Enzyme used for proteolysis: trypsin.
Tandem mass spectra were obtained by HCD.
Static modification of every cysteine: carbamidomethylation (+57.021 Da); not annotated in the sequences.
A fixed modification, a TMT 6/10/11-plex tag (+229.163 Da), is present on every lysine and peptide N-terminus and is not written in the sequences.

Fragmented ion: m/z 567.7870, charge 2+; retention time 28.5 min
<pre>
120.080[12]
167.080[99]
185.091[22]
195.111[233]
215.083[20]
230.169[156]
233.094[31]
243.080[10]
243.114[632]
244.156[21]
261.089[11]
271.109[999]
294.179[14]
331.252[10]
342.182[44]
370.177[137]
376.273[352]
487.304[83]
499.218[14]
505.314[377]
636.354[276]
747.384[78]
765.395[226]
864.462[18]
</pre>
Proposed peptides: no peptide assigned
Observed mass: 1133.559 Da